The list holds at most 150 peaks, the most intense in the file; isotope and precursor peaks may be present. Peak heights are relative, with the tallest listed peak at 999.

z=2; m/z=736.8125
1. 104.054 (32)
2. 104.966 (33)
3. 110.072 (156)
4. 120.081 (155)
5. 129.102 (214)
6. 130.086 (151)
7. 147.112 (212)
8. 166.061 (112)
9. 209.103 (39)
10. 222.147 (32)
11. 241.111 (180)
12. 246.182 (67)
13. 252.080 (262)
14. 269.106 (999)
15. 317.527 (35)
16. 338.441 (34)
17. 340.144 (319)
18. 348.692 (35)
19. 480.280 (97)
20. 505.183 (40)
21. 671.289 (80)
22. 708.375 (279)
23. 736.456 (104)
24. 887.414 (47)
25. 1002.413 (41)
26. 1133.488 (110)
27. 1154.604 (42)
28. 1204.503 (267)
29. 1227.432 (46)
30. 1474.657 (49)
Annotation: 147.112: y1 +K | 246.182: y2 +V | 480.280: y4 +SF | 887.414: y7 +YED | 1133.488: y9 +MD | 1204.503: y10 +A | 671.289: y11 2+ +H | 269.106: b2 +MH | 340.144: b3 +A | 1227.432: b10 | 129.102: y1-H2O | 130.086: y1-NH3 | 241.111: a2 | 209.103: internal-HA | 104.054: immonium M | 110.072: immonium H | 120.081: immonium F
Proposed sequence: MHAMDYEDSFVK
How sure: 99%
Close rivals: none in contention
Theoretical neutral mass: 1471.6112 Da
Organism: Nitrososphaera viennensis

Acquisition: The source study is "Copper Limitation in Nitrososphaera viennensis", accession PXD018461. The sample originates from Nitrososphaera viennensis EN76. Sample conditions: strain: EN76; material: cells; treatment: copper limitation (TETA chelator); time: 13 days; extract: TRIzol protein extract. Cleavage enzyme: trypsin. Spectra from Q Exactive Plus. The peak lists were processed by MaxQuant, which moves fragments of known charge to their 1+ m/z.